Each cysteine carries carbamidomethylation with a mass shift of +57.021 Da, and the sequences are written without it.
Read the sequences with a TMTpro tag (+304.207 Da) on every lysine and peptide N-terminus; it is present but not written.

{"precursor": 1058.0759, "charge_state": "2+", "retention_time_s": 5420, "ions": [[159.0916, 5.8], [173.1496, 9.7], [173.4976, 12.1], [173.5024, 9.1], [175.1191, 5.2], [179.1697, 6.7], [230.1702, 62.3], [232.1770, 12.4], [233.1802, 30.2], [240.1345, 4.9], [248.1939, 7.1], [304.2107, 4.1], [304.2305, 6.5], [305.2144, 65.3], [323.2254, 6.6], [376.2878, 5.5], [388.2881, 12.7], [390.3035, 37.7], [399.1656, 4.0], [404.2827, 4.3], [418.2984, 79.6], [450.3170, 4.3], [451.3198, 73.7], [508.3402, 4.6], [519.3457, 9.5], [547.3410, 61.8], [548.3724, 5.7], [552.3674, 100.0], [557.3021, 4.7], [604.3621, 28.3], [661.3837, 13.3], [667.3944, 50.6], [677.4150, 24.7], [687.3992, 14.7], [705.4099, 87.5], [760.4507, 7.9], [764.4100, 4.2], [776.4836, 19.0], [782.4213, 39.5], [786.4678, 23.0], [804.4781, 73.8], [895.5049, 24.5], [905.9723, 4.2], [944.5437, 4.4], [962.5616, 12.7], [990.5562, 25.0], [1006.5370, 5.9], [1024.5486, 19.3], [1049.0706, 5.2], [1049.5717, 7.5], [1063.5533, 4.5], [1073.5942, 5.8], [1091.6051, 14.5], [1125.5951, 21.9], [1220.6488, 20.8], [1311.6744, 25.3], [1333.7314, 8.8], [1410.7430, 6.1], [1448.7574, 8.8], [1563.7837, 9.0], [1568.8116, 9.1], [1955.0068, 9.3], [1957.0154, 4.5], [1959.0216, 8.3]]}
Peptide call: LEGTVWTEIDDTK, 99%
PTMs: only the fixed ones; Theoretical neutral mass: 2114.1392 Da; Error: -0.9 ppm; Explained intensity: 79%; Bonds covered: 12 of 12; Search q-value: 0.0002; Taxon: Rattus norvegicus; Order taken from the database: none
Assignments: 552.37 = y2, 705.41 = b4, 418.30 = b1, 804.48 = b5, 451.32 = y1, 305.21 = intact tag, 547.34 = b2, 667.39 = y3, 782.42 = y4, 390.30 = a1, 604.36 = b3, 1311.67 = y8, 990.56 = b6, 677.42 = a4, 895.50 = y5, 786.47 = b5-H2O, 1125.60 = y7, 1220.65 = b8, 1024.55 = y6, 776.48 = a5, 687.40 = b4-H2O, 1091.61 = b7, 962.56 = a6, 519.35 = a2, 1568.81 = y11, 1563.78 = b11, 1448.76 = b10, 1333.73 = b9, 1049.57 = precursor-NH3++, 1410.74 = y9, 1006.54 = y6-H2O, 1073.59 = b7-H2O, 159.09 = immonium W, 1049.07 = precursor-H2O++, 764.41 = y4-H2O

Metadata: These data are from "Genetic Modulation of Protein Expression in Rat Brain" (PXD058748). The sample derives from Rattus norvegicus. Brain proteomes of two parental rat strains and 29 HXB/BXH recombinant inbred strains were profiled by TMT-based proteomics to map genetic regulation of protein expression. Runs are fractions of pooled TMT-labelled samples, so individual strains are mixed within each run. Digestion of the proteins employed trypsin. Spectra were recorded on Orbitrap Fusion using HCD fragmentation.